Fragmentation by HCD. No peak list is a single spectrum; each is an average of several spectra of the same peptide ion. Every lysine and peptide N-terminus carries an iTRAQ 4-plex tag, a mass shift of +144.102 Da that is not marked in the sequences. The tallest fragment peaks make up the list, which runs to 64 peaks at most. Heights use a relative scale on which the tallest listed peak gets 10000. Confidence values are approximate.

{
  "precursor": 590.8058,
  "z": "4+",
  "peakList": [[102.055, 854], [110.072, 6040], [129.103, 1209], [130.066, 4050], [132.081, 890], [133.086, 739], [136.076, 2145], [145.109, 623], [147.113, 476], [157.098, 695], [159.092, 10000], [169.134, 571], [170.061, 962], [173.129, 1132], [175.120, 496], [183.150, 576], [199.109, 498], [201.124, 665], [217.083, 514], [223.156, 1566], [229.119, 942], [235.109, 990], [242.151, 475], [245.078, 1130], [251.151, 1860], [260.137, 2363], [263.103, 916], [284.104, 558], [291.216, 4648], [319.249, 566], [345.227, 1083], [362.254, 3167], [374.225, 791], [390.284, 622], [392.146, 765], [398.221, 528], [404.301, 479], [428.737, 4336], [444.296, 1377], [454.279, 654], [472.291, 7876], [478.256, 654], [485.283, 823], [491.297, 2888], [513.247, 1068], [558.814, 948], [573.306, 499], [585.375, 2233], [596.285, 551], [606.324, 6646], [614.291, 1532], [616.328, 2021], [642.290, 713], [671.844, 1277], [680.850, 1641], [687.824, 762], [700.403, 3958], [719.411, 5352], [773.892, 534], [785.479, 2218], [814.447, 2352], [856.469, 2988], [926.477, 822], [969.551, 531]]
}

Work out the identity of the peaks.
291.216 y1 +K, 362.254 y2 +A, 491.297 y3 +E, 606.324 y4 +D, 719.411 y5 +I, 856.469 y6 +H, 428.737 y6^2+, 969.551 y7 +L, 485.283 y7^2+, 558.814 y8^2+ +F, 616.328 y9^2+ +D, 680.850 y10^2+ +E, 773.892 y11^2+ +W, 260.137 b1 +D, 472.291 b3 +IV, 585.375 b4 +L, 700.403 b5 +D, 814.447 b6 +N, 671.844 y10-H2O^2+, 454.279 b3-H2O, 345.227 a2, 444.296 a3, 201.124 int LD-CO, 217.083 int ED-CO, 223.156 int LH-CO, 229.119 int LD, 235.109 int DF-CO, 245.078 int ED, 251.151 int LH, 263.103 int DF, 392.146 int EDF, 398.221 int FLH, 513.247 int DFLH, 102.055 immonium E, 110.072 immonium H, 159.092 immonium W, 145.109 whole tag

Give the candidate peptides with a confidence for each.
DIVLDNWEDFLHIDEAK [high]

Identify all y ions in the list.
y1, y2, y3, y4, y5, y6, y7, y8, y9, y10 and y11.

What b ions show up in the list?
b1, b3, b4, b5 and b6.

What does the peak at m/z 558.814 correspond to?
m/z 558.814 is identified as y8^2+, representing the last 8 residues (FLHIDEAK), charge 2+.